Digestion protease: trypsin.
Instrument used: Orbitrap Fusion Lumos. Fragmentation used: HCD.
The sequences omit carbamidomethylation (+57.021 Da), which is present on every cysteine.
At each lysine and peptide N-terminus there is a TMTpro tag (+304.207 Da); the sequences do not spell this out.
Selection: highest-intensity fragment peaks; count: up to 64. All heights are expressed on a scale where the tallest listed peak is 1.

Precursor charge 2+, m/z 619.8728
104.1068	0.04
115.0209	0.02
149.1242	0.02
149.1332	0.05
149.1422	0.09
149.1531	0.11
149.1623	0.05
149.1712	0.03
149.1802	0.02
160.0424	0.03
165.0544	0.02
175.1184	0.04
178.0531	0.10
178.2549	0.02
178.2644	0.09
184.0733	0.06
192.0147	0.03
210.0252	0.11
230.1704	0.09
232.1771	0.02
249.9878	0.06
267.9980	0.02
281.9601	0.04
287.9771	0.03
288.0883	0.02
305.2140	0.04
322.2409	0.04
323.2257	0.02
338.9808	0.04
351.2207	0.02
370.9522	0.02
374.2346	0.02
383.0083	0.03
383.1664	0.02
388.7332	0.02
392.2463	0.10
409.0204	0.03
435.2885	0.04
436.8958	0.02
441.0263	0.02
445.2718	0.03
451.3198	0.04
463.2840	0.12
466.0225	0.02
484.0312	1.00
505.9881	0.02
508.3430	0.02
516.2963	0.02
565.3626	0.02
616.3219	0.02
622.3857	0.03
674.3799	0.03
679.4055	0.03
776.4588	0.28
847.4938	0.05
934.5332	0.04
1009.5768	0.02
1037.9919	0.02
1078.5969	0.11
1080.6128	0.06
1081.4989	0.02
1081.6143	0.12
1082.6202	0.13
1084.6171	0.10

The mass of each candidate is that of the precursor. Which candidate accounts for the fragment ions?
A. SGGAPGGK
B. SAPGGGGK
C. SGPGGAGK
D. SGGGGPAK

Answer: B
The b and y ion matches total 6 for A, 11 for B, 4 for C and 3 for D.

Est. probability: 99%
Explained peaks:
ion	m/z
y6	776.4588
b2	463.2840
b1	392.2463
y7	847.4938
y1	451.3198
a2	435.2885
tag ion	305.2140
y4	622.3857
y5	679.4055
b5	674.3799
b2-H2O	445.2718
y6 2+	388.7332
y3	565.3626
y2	508.3430